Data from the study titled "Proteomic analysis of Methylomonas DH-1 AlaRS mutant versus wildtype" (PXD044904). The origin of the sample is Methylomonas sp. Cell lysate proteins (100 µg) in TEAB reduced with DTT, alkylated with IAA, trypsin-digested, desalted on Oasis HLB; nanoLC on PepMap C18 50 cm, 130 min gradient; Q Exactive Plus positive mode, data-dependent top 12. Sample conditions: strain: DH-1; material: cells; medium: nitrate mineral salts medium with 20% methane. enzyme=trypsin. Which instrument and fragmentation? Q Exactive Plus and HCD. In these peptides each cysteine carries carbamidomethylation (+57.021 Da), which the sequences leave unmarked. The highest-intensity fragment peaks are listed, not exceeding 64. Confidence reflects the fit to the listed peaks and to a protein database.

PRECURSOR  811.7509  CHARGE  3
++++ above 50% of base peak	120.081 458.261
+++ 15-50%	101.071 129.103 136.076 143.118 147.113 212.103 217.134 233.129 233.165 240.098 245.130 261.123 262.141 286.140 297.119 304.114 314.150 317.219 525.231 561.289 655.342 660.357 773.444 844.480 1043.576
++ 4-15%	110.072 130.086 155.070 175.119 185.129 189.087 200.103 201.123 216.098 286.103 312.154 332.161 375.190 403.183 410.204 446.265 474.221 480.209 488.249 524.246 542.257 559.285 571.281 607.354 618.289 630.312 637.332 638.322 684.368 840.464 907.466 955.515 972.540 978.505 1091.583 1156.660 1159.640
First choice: TSDVAGDGTTTATVLAQAIVN[Deamidated]EGLK, probability 0.99
PTMs: deamidation on N21 | Elemental formula: C102H173N27O41 | Backbone bonds with an ion: 14 of 24 | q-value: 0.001 | Neutral mass: 2432.231 Da
Ion assignments:
- y1, 147.113
- y3, 317.219
- y4, 446.265
- y5, 561.289
- y6, 660.357
- y7, 773.444
- y8, 844.480
- y9, 972.540
- y10, 1043.576
- y11, 1156.660
- b2, 189.087
- b3, 304.114
- b4, 403.183
- b5, 474.221
- y1-H2O, 129.103
- y1-NH3, 130.086
- y9-NH3, 955.515
- b3-H2O, 286.103
- a4, 375.190
- int(DVA), 286.140
- immonium Q, 101.071